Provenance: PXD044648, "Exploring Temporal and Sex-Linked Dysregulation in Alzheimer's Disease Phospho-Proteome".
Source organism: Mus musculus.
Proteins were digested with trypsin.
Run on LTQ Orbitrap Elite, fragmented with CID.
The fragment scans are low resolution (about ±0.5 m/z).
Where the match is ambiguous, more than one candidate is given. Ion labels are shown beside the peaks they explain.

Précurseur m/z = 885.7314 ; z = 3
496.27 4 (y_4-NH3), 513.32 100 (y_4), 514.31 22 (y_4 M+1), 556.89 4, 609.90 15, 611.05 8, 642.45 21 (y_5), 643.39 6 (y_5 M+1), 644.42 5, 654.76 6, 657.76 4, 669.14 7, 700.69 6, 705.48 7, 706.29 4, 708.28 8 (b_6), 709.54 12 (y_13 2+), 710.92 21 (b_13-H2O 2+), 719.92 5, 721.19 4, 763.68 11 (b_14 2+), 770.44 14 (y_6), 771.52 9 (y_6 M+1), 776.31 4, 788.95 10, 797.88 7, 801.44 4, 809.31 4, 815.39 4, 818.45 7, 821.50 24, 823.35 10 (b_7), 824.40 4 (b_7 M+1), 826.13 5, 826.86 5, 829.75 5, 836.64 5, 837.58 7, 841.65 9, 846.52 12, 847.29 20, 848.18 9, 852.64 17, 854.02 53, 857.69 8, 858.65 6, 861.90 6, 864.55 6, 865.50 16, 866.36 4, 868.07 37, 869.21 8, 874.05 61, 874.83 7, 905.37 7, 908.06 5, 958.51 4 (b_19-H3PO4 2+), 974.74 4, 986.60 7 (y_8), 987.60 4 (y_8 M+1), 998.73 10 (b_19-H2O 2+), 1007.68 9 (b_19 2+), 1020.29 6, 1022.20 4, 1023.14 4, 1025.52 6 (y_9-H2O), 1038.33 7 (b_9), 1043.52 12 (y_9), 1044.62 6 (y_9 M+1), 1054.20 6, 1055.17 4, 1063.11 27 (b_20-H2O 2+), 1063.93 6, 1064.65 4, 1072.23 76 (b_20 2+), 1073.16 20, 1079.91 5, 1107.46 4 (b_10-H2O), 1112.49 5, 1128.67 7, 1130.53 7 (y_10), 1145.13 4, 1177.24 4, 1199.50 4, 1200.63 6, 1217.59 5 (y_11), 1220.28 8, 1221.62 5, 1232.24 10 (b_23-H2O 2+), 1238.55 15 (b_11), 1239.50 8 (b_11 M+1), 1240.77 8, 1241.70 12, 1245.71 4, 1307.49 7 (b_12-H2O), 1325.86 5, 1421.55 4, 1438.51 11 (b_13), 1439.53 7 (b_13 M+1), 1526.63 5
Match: TNS[Phospho]PDLDSQSLSLSSGTDQEPLQR
P(correct): 90%
Other possibilities: T[Phospho]NSPDLDSQSLSLSSGTDQEPLQR (confidence 5%)
Too few site-determining ions to place the modification firmly.
Mods: phosphorylation on S3
Formula: C104H172N31O48P
Calculated monoisotopic mass: 2654.1709 Da
Error: +0.6 ppm
Cleavages seen: 11 of 23
Source protein: Actin-binding LIM protein 2 (Ablim2, Q8BL65)
Location: 475-498
Species: Mus musculus
Order not shown by the fragments: T1-L6, S8-Q9, S10-L11, S12-L13, T17-D18, P21-R24